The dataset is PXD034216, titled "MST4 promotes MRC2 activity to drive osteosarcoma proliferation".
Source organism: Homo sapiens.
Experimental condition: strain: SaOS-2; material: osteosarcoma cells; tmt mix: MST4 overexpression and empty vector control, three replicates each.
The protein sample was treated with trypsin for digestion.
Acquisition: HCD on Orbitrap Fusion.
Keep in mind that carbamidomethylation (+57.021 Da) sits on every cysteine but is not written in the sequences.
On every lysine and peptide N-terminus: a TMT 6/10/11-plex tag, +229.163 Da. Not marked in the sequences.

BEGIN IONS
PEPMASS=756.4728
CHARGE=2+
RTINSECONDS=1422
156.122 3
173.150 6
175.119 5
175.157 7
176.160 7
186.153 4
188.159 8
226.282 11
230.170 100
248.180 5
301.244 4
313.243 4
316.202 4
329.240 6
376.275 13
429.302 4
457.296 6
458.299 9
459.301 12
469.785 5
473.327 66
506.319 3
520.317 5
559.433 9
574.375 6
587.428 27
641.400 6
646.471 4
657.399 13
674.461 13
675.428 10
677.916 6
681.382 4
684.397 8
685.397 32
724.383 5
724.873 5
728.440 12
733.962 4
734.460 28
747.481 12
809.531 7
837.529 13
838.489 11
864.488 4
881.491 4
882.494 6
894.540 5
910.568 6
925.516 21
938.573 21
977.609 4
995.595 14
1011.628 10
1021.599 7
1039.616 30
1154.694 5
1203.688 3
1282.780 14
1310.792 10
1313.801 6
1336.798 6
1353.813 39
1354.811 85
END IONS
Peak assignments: y1 +K (376.275), y2 +P (473.327), y3 +T (574.375), y4 +T (675.428), y5 +Y (838.489), y6 +S (925.516), b1 +K (587.428), b2 +S (674.461), b3 +Y (837.529), b4 +T (938.573), b4^2+ (469.785), b5 +T (1039.616), b5^2+ (520.317), b5-18 (1021.599), a1 (559.433), a2 (646.471), a3 (809.531), a5 (1011.628), precursor-18^2+ (747.481), whole tag (230.170)
Putative peptide: KSYTTPK (0.99)
Modified residues: only the fixed ones
Molecular formula: C61[13C]12H121N12[15N]3O18
Precursor error: -1.1 ppm
Matched intensity: 47%
Taxon: Homo sapiens
Neutral mass: 1510.931 Da
Residues the ladder does not order: none